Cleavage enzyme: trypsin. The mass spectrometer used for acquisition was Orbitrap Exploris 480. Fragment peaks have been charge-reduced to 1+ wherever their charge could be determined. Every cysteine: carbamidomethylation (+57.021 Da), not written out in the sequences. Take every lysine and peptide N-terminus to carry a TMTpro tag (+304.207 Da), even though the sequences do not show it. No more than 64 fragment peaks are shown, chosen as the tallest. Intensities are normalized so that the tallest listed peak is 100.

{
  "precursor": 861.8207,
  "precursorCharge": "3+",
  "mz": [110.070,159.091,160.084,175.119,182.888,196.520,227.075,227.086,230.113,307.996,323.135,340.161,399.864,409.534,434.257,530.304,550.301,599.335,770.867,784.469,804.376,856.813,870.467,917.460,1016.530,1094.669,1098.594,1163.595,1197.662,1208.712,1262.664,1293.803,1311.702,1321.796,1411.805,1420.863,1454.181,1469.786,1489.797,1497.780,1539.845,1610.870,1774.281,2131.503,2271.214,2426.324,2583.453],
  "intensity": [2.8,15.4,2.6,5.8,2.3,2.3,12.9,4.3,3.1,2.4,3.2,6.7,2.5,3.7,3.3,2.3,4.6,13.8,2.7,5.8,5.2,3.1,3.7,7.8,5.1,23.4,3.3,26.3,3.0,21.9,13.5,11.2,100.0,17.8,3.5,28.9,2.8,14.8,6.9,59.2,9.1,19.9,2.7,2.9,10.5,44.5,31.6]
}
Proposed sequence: EKLDNLVFVINCNLQR [0.99]
Modifications: only the fixed ones; Chemical formula: C102[13C]14H193N27[15N]4O32S; Measured neutral mass: 2582.440 Da
Fragment annotation:
y1 +R 175.12
y4 +NLQ 530.30
y6 +NC 804.38
y7 +I 917.46
y8 +V 1016.53
y9 +F 1163.60
y10 +V 1262.66
y12 +NL 1489.80
b1 +E 434.26
b4 +KLD 1094.67
b5 +N 1208.71
b6 +L 1321.80
b7 +V 1420.86
b8(2+) +F 784.47
a6 1293.80
prec 2583.45